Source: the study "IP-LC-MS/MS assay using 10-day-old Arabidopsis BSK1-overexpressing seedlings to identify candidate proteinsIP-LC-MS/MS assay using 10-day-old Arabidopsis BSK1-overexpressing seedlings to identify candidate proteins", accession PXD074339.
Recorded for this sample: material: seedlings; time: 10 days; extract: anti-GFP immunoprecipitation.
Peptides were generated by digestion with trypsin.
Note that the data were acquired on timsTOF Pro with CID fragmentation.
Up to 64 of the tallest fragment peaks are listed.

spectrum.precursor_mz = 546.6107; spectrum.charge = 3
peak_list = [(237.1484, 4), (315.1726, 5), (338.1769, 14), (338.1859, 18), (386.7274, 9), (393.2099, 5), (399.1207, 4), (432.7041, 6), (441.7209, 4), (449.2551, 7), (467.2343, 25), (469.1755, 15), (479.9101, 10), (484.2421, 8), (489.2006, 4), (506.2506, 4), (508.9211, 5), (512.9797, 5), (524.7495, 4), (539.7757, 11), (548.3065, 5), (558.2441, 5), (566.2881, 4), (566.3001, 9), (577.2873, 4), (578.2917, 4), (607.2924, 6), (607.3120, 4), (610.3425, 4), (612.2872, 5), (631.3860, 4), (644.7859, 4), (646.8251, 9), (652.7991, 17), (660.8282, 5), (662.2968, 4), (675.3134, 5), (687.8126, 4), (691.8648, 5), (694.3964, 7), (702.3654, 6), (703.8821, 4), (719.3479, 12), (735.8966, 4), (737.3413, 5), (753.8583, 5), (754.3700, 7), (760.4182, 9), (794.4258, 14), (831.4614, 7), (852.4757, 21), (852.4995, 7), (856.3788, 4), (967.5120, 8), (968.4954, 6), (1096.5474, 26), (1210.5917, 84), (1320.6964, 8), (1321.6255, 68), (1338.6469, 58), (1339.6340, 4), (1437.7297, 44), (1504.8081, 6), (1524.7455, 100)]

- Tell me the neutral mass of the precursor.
  1636.810 Da; that is (m/z − 1.00728) times 3.

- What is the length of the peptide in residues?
  A total of 14 residues.

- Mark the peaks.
  338.1859 (y2); 467.2343 (y3); 566.2881 (y4); 694.3964 (y5); 852.4757 (y7); 967.5120 (y8); 484.2421 (y8(2+)); 1096.5474 (y9); 1210.5917 (y10); 1338.6469 (y11); 1437.7297 (y12); 719.3479 (y12(2+)); 479.9101 (y12(3+)); 1524.7455 (y13); 508.9211 (y13(3+)); 539.7757 (y9-18(2+)); 1321.6255 (y11-17); 660.8282 (y11-18(2+)); 753.8583 (y13-18(2+)); 754.3700 (y13-17(2+)); 577.2873 (b11-18(2+)); 315.1726 (internal-SVQ)

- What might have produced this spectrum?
  ISVQNEDGTKVEYR [firm, 99%]